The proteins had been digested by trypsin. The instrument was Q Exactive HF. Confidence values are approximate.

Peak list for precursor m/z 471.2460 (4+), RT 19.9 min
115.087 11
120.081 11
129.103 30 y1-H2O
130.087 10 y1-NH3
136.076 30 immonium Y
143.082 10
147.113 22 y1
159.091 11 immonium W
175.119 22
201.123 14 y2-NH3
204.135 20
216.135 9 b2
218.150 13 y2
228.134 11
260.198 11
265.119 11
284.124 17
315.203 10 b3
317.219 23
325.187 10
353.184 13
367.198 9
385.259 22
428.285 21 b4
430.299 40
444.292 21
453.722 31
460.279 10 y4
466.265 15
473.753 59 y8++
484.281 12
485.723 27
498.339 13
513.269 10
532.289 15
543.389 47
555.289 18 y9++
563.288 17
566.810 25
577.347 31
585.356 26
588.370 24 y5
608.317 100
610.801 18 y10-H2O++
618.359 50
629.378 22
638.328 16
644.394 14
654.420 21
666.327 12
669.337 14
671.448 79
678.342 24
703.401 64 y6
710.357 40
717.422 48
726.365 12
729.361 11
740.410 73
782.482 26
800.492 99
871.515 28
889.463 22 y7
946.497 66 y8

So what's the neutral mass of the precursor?
1880.955 Da; that is (m/z − 1.00728) times 4.

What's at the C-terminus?
Lysine, i.e. K.

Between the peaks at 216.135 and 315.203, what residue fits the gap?
The spacing comes out at 99.068. That corresponds to valine (V), residue mass 99.068.

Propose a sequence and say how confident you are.
SKVLSEEYGWDKEIAK - almost certain, 99%

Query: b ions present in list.
b2, b3 and b4.

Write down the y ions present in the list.
y1, y2, y4, y5, y6, y7, y8 and y9.

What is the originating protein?
Elongation factor Tu, chloroplastic (PPAR00522_LOCUS3207, A0A6U0UDS7, Polytomella parva), residues 619 to 634.

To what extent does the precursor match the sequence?
theoretical_mz=471.2453; error=+1.5 ppm.